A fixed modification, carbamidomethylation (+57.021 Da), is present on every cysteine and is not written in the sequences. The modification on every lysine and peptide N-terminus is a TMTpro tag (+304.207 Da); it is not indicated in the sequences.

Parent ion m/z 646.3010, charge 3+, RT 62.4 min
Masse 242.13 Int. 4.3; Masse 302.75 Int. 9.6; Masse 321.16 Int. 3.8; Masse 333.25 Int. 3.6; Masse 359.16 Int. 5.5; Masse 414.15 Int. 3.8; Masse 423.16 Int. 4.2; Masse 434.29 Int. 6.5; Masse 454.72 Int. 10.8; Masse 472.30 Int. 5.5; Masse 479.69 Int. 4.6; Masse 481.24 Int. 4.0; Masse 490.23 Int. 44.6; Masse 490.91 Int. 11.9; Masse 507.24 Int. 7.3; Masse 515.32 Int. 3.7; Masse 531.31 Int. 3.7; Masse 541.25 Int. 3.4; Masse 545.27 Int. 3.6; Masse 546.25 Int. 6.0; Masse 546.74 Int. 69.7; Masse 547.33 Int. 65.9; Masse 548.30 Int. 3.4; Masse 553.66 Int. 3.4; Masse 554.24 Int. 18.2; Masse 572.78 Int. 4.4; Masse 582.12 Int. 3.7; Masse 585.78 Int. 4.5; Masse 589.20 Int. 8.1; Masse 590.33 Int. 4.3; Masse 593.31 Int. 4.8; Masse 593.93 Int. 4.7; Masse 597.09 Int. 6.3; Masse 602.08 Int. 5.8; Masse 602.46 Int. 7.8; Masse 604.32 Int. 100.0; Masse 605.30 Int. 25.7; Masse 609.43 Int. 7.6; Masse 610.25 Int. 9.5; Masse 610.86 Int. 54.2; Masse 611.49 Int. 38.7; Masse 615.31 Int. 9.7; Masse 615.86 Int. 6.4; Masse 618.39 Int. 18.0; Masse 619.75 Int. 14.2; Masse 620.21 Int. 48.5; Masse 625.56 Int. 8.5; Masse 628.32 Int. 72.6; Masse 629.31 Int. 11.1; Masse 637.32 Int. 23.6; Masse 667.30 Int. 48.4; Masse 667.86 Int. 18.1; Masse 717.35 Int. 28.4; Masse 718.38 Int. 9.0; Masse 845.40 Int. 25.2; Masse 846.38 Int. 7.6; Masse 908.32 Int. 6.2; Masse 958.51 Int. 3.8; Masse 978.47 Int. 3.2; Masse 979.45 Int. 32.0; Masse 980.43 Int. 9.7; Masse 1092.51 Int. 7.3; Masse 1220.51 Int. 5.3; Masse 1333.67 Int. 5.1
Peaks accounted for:
604.32 y(5)
302.75 y(5) 2+
717.35 y(6) +L
359.16 y(6) 2+
845.40 y(7) +Q
423.16 y(7) 2+
958.51 y(8) +L
479.69 y(8) 2+
515.32 y(9) 2+ +A
572.78 y(10) 2+ +D
637.32 y(11) 2+ +E
908.32 b(5)
454.72 b(5) 2+
979.45 b(6) +A
1092.51 b(7) +L
546.74 b(7) 2+
1220.51 b(8) +Q
610.86 b(8) 2+
1333.67 b(9) +L
667.30 b(9) 2+
628.32 y(11)-H2O 2+
490.23 y(4)-NH3 or b(6) 2+
605.30 y(5) isotope
718.38 y(6) isotope
846.38 y(7) isotope
980.43 b(6) isotope
Best candidate: DDEEDALQLPCGDR, confident, 99%
Elemental formula: C72[13C]7H126N20[15N]2O32S; Share of listed intensity explained: 61%; Backbone bonds with an ion: 7 of 13; Protein match: Spore coat protein A (KY5_6301, A0A291QHW4); Taxon: Streptomyces formicae

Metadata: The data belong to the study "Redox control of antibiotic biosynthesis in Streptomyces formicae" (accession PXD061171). The sample comes from Streptomyces formicae. Conditions of this sample: material: whole-cell biomass; medium: SFM agar; time: 5 days growth. Digestion: trypsin. Run on Orbitrap Eclipse, fragmented with CID. Fragment masses are of low resolution, good to about 0.5 m/z.